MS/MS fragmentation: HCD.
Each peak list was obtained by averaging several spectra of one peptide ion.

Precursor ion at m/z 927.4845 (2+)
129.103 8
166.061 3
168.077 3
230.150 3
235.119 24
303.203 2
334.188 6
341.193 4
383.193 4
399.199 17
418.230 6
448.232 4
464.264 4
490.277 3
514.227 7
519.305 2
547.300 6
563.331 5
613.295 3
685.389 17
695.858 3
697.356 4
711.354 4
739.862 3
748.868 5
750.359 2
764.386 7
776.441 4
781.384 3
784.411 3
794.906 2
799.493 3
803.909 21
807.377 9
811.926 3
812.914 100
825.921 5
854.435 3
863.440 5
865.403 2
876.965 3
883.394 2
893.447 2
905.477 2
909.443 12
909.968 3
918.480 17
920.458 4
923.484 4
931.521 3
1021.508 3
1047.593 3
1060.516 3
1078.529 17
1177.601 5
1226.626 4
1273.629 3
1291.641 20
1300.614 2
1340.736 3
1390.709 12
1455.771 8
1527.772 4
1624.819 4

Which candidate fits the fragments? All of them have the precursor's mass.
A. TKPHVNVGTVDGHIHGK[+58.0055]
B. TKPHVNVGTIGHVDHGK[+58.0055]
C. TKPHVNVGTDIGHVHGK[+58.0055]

Best fit: B
Matched ions (b and y): 18 for A, 24 for B and 18 for C.

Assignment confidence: 0.99
What each peak is:
| m/z | ion |
|---|---|
| 399.199 | y3 |
| 514.227 | y4 |
| 613.295 | y5 |
| 750.359 | y6 |
| 807.377 | y7 |
| 920.458 | y8 |
| 1021.508 | y9 |
| 1078.529 | y10 |
| 1177.601 | y11 |
| 1291.641 | y12 |
| 1390.709 | y13 |
| 695.858 | y13(2+) |
| 1527.772 | y14 |
| 764.386 | y14(2+) |
| 1624.819 | y15 |
| 812.914 | y15(2+) |
| 876.965 | y16(2+) |
| 230.150 | b2 |
| 464.264 | b4 |
| 563.331 | b5 |
| 776.441 | b7 |
| 1047.593 | b10 |
| 1340.736 | b13 |
| 1455.771 | b14 |
| 1060.516 | y10-H2O |
| 1273.629 | y12-H2O |
| 803.909 | y15-H2O(2+) |
| 918.480 | precursor-H2O(2+) |
| 235.119 | internal PH |
| 334.188 | internal PHV |
| 448.232 | internal PHVN |
| 547.300 | internal PHVNV |